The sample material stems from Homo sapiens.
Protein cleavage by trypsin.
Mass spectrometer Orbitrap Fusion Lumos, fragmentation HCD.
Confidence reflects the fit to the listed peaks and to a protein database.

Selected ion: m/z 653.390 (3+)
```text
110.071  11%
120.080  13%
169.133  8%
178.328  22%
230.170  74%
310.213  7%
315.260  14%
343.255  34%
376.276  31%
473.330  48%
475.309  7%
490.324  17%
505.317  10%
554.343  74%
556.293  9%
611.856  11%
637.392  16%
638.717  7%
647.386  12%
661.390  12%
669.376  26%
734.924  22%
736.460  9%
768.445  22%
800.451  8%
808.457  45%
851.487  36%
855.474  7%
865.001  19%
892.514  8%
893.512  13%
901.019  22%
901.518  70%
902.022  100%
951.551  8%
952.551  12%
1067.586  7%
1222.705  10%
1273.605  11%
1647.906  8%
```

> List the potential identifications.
{"[+229.1629]-LFFVDTGSK[+229.1629]EK[+229.1629]": "confident"}

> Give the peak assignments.
120.080 -> Imm-F | 230.170 -> intact tag | 315.260 -> a1 | 343.255 -> b1 | 376.276 -> y1 | 475.309 -> y4++ | 490.324 -> b2 | 505.317 -> y2 | 554.343 -> y6++ | 611.856 -> y7++ | 637.392 -> b3 | 647.386 -> precursor-H2O+++ | 661.390 -> y8++ | 734.924 -> y9++ | 736.460 -> b4 | 808.457 -> y10++ | 851.487 -> b5 | 1222.705 -> y7